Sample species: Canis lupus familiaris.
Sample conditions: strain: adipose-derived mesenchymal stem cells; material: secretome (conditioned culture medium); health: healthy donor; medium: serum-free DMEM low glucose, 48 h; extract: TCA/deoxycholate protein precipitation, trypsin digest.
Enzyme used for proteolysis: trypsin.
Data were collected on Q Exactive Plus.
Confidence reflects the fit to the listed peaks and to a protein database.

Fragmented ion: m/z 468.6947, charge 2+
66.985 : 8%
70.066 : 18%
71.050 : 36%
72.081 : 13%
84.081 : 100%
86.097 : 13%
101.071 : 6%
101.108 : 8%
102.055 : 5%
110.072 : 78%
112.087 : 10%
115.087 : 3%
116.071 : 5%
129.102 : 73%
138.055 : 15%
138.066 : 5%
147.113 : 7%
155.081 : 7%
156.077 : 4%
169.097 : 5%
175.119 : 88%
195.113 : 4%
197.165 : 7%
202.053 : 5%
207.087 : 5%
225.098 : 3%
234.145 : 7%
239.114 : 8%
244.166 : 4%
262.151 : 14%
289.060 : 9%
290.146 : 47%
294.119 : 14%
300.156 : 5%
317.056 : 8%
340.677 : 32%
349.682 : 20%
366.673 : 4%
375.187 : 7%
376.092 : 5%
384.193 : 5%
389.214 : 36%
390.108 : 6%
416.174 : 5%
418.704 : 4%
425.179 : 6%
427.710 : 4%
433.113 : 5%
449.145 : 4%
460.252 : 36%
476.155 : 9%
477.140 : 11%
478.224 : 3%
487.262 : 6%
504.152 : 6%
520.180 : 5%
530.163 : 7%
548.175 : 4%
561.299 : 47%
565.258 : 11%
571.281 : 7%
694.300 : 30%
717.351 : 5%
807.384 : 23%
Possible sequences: {"SC[Trioxidation]HTAVDR": "90%"}
Modifications: trioxidation on C2; Formula: C34H57N13O16S; Precursor mass error: -2.0 ppm; Intensity explained: 48%; Bond coverage: 7 of 7; Observed mass: 935.375 Da; Order taken from the database: none
Assigned peaks: imm(V) 72.081; imm(H) 110.072; imm(R-17) 112.087; y(1) 175.119; internal-HT 239.114; internal-C[Trioxidation]H 289.060; y(2) 290.146; y(6)-18(2+) 340.677; y(6)(2+) 349.682; b(3) 376.092; y(3) 389.214; internal-C[Trioxidation]HT 390.108; y(7)-18(2+) 416.174; y(7)(2+) 425.179; a(4) 449.145; y(4) 460.252; b(4) 477.140; a(5) 520.180; b(5)-18 530.163; b(5) 548.175; y(5) 561.299